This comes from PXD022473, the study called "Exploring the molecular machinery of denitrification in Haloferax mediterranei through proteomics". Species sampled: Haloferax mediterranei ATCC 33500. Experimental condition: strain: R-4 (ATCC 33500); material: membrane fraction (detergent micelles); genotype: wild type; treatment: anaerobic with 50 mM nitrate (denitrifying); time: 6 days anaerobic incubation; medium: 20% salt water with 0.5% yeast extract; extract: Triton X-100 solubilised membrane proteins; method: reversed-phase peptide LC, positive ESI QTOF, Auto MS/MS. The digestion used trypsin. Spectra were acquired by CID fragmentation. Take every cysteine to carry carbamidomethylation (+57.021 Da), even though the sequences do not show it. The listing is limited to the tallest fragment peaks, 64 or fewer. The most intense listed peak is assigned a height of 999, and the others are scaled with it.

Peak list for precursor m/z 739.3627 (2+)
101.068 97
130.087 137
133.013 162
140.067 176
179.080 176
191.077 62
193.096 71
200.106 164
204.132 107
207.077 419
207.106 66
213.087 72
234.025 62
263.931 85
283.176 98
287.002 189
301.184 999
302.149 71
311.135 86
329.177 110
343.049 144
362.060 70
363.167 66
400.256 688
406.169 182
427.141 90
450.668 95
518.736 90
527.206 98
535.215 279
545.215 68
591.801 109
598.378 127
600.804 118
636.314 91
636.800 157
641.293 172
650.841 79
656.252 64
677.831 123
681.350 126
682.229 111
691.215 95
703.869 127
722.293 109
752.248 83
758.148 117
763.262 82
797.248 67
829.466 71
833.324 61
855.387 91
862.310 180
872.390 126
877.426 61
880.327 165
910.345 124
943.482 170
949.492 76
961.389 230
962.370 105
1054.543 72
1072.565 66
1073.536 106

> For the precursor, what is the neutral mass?
In daltons, 1476.711, from (m/z − 1.00728) × 2.

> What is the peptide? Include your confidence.
[Carbamyl]-YAQEDETVVVPGK (strong, 90%)

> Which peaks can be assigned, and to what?
204.132 y2 | 301.184 y3 | 400.256 y4 | 598.378 y6 | 1072.565 y10 | 600.804 y11++ | 636.314 y12++ | 207.077 b1 | 406.169 b3 | 535.215 b4 | 880.327 b7 | 130.087 y1-NH3 | 283.176 y3-H2O | 1054.543 y10-H2O | 591.801 y11-H2O++ | 862.310 b7-H2O | 961.389 b8-H2O | 962.370 b8-NH3 | 179.080 a1

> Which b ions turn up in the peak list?
b1, b3, b4 and b7.

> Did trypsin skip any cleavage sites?
None were missed.

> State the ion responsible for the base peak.
Ion y3 is the peak at m/z 301.184: the last 3 residues (PGK), charge 1+.

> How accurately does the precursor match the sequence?
With a calculated m/z of 739.3621, the error comes to +0.8 ppm.